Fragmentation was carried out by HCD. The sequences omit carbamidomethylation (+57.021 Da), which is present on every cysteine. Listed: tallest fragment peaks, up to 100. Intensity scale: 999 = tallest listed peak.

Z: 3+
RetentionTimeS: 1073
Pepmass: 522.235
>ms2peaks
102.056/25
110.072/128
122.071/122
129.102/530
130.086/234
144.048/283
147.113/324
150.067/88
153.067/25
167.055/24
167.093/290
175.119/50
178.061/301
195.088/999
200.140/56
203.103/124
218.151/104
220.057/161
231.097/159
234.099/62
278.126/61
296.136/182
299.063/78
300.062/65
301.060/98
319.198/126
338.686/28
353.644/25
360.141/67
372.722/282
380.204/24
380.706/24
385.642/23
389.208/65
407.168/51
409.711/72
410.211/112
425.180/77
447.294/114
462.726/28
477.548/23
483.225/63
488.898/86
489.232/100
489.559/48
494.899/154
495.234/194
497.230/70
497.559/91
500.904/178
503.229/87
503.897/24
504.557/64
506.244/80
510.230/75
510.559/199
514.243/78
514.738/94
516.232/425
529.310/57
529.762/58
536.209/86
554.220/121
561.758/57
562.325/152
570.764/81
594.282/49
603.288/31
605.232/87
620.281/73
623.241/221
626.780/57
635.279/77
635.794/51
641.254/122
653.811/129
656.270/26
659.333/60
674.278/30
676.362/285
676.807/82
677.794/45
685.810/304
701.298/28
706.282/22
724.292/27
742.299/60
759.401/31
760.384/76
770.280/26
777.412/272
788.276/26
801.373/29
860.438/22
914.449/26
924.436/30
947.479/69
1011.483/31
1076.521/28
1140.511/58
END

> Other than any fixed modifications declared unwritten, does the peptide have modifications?
Yes, namely oxidation on M7.

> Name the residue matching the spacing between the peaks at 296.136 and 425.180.
The two peaks differ by 129.044; this matches glutamate (E), residue mass 129.043.

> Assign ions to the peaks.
{"195.09": "b2", "129.10": "y1-H2O", "516.23": "parent-H2O(3+)", "147.11": "y1", "685.81": "y12(2+)", "167.09": "a2", "676.36": "y6", "777.41": "y7", "130.09": "y1-NH3", "623.24": "b6-H2O", "296.14": "b3", "500.90": "parent-CH4SO(3+)", "231.10": "TE internal", "562.33": "y5", "653.81": "y12-CH4SO(2+)", "110.07": "imm. H", "319.20": "y3", "203.10": "TE-CO internal", "641.25": "b6", "554.22": "b5", "447.29": "y4", "218.15": "y2", "503.23": "y13(3+)", "536.21": "b5-H2O", "676.81": "y12-H2O(2+)", "570.76": "y10(2+)", "506.24": "y9(2+)", "425.18": "b4", "635.28": "y11(2+)", "760.38": "y7-NH3", "947.48": "y9-CH4SO", "360.14": "TEE internal", "389.21": "y7(2+)", "278.13": "b3-H2O", "659.33": "y6-NH3", "1140.51": "y10", "626.78": "y11-NH3(2+)", "561.76": "y10-H2O(2+)", "200.14": "y2-H2O", "407.17": "b4-H2O", "759.40": "y7-H2O", "603.29": "y11-CH4SO(2+)", "1011.48": "y9", "674.28": "b12(2+)", "462.73": "y8(2+)", "338.69": "y6(2+)", "1076.52": "y10-CH4SO", "724.29": "b7-CH4SO", "770.28": "b7-H2O", "102.06": "imm. E", "380.20": "y7-H2O(2+)", "385.64": "b7-H2O(2+)"}

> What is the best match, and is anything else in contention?
GHTEESM(ox)TNDKTAK [0.99]